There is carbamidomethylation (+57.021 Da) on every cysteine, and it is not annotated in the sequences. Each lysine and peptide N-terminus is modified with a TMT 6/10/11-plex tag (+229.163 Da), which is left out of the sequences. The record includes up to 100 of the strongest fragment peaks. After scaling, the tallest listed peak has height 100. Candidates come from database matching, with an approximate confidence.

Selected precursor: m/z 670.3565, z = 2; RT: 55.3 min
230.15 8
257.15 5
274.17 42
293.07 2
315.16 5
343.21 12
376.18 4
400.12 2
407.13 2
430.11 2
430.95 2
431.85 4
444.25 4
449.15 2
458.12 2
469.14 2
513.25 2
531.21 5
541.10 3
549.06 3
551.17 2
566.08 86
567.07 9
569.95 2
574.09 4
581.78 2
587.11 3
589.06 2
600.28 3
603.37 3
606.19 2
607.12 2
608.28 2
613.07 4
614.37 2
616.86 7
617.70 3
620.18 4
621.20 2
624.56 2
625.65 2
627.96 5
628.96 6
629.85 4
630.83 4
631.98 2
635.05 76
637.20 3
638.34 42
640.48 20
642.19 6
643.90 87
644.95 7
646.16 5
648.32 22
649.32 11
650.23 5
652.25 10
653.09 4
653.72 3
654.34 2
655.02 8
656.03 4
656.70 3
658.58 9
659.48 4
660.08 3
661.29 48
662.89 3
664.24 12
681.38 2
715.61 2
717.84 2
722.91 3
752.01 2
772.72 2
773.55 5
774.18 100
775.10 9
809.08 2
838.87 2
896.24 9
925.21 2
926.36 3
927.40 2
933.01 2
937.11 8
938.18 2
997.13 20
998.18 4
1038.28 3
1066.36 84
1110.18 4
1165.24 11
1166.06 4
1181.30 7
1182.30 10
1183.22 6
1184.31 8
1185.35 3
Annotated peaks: y2 +VR 274.17, y4 +YE 566.08, y7 +SQD 896.24, y8 +T 997.13, b1 +L 343.21, b2 +T 444.25, b3 +S 531.21, b5 +QD 774.18, b7 +YE 1066.36, b8 +V 1165.24, y4-NH3 549.06, y5-NH3 664.24, b4-NH3 642.19, a1 315.16, prec-H2O 2+ 661.29, y4 isotope 567.07, b5 isotope 775.10, y8 isotope 998.18, b8 isotope 1166.06
Candidates: {"LTSQDYEVR": "near certain"}
PTMs: only the fixed ones; Formula: C55[13C]4H95N14[15N]O20; Bond coverage: 6 of 8; Source protein: Chromodomain-helicase-DNA-binding protein 8 (Chd8, Q09XV5); Location: 2038-2046; Measured neutral mass: 1338.698 Da; Order not shown by the fragments: Q4-D5, Y6-E7

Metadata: This sample is of Mus musculus origin. The proteins had been digested by trypsin. Fragmentation mode: CID. Fragment masses are of low resolution, good to about 0.5 m/z.